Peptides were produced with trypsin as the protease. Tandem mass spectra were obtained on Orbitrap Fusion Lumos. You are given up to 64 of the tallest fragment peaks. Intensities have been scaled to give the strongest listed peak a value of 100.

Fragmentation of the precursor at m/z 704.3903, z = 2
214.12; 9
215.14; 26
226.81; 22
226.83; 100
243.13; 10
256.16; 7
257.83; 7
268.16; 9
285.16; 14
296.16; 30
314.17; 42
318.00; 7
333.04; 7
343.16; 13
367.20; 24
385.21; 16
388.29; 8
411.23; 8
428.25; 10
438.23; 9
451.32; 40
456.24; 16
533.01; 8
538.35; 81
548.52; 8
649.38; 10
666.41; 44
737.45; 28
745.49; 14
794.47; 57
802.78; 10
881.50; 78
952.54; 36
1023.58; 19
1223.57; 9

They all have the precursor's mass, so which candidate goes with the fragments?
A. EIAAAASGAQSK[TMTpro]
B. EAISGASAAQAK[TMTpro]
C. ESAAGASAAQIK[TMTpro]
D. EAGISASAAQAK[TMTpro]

A, sequence EIAAAASGAQSK[TMTpro].

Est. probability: 0.99
Matched peaks:
451.32 y1
538.35 y2
666.41 y3
737.45 y4
794.47 y5
881.50 y6
952.54 y7
1023.58 y8
243.13 b2
314.17 b3
385.21 b4
456.24 b5
649.38 y3-NH3
296.16 b3-H2O
367.20 b4-H2O
438.23 b5-H2O
215.14 a2
428.25 a5
214.12 internal AAA
256.16 internal IAA
285.16 internal AAAA